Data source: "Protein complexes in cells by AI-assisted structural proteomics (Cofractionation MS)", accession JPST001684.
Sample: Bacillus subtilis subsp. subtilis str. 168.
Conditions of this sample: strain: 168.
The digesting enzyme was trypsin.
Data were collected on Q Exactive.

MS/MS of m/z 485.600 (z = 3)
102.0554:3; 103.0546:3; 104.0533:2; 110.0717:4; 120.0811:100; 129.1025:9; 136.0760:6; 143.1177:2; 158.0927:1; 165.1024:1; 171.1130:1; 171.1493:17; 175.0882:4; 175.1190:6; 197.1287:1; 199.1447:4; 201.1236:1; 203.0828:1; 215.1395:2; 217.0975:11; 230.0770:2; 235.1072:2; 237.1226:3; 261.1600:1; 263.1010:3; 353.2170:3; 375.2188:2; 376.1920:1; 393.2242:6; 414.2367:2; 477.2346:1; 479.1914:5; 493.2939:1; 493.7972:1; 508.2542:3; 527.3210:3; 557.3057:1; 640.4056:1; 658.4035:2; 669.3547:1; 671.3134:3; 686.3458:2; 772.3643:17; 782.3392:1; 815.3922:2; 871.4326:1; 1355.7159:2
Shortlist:
1. VARTEEELIN[Ammonia-loss]GIK, doubtful
Observed mass: 1453.778 Da
Explained peaks: 102.0554 imm(E), 129.1025 y1-H2O, 143.1177 a2, 171.1130 b2, 414.2367 y4, 527.3210 y5, 557.3057 b5, 640.4056 y6, 669.3547 y12-H2O²⁺, 686.3458 b6, 815.3922 b7, 1355.7159 y12